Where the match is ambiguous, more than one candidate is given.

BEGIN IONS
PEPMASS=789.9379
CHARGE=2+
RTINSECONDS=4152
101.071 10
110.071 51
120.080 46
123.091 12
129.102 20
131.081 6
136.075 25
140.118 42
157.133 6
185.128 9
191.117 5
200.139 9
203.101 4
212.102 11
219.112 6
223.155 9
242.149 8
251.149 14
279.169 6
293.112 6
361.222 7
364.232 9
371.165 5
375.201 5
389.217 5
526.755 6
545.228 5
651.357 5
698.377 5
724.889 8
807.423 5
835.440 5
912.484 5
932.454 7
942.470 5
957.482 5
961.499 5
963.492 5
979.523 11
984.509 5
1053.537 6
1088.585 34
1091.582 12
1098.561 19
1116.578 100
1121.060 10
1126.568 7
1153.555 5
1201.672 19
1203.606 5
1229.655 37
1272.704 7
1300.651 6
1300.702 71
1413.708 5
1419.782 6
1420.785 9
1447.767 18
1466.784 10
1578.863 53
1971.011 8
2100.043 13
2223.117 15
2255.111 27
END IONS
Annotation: 110.07 -> Imm-H; 120.08 -> Imm-F; 157.13 -> a2+; 185.13 -> b2+; 191.12 -> internal AF-CO; 219.11 -> internal AF; 223.16 -> internal HI-CO; 242.15 -> b3+; 251.15 -> internal HI; 279.17 -> y2+; 361.22 -> a4+; 375.20 -> internal AGFV; 389.22 -> b4+; 963.49 -> y8+; 979.52 -> b9+; 1088.59 -> a10+; 1091.58 -> y9+; 1098.56 -> b10-H2O+; 1116.58 -> b10+; 1201.67 -> a11+; 1229.66 -> b11+; 1272.70 -> a12+; 1300.70 -> b12+; 1419.78 -> a13+; 1420.79 -> a13+ iso1; 1447.77 -> b13+; 1578.86 -> precursor+
Suggested sequence: IAGFVKEFSHIAFL
Match probability: 99%
Molecular formula: C78H115N17O18 | Theoretical neutral mass: 1577.8606 Da | Mass error: +0.4 ppm | Intensity explained: 62% | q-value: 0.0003 | Residues the ladder does not order: I1-A2, E7-S9

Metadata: This one is from Bos taurus. Immunopeptidomics of Theileria parva-infected bovine lymphocyte cell lines with defined BoLA genotypes, to identify parasite peptides presented by BoLA-I and BoLA-DR as candidate T-cell antigens. These runs hold BoLA-DR (ILA-21) eluted peptides from individual cell lines, split into pooled odd and even HPLC fractions. Protease: none.